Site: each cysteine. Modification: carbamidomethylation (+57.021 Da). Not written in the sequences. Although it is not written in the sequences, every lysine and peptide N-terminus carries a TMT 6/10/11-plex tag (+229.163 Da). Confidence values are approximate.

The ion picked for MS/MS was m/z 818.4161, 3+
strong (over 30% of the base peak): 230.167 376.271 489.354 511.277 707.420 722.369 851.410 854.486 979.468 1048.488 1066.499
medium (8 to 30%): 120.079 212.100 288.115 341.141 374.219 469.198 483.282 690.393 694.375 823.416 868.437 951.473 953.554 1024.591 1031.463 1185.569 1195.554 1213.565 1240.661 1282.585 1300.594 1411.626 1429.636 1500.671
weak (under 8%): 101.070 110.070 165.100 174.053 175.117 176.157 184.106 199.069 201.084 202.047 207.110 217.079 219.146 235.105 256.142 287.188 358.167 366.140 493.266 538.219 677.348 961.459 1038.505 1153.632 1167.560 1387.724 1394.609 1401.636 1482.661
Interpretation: GSHPNEQSFSEAVFW[+31.9898]LK
P(correct): 90%
PTMs: dioxidation on W15
Elemental formula: C106[13C]8H167N25[15N]2O33
Theoretical neutral mass: 2452.2429 Da
Share of listed intensity explained: 93%
Bonds covered: 15 of 16
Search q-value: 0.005
Measured neutral mass: 2452.226 Da
Order not shown by the fragments: P4-N5
What each peak is:
ion	m/z
imm(Q)	101.07
imm(H)	110.07
imm(F)	120.08
PN-CO internal	184.11
SE-H2O internal	199.07
EA internal	201.08
SF-CO internal	207.11
PN internal	212.10
SE internal	217.08
whole tag	230.17
SF internal	235.11
b3^2+	256.14
b1	287.19
SEA internal	288.12
PNE internal	341.14
FW[+31.9898] internal	366.14
b2	374.22
y1	376.27
PNEQ internal	469.20
a3	483.28
y2	489.35
b3-H2O	493.27
b3	511.28
y3-NH3	690.39
y9^2+	694.38
y3	707.42
b5	722.37
a6	823.42
b6	851.41
y4	854.49
a7	951.47
y5	953.55
b7-H2O	961.46
b7	979.47
y6	1024.59
a8	1038.51
b8-H2O	1048.49
b8	1066.50
y7	1153.63
a9	1185.57
b9-H2O	1195.55
b9	1213.57
y8	1240.66
b10-H2O	1282.59
b10	1300.59
y9	1387.72
a11	1401.64
b11-H2O	1411.63
b11	1429.64
b12-H2O	1482.66
b12	1500.67

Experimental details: Derived from Nematostella vectensis. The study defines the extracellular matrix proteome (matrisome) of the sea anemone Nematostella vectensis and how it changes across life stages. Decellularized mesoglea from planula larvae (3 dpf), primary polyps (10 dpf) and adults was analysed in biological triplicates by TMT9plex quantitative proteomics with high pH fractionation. Recorded for this sample: material: decellularized mesoglea (extracellular matrix). For digestion, trypsin was used. Mass spectrometer used: Q Exactive.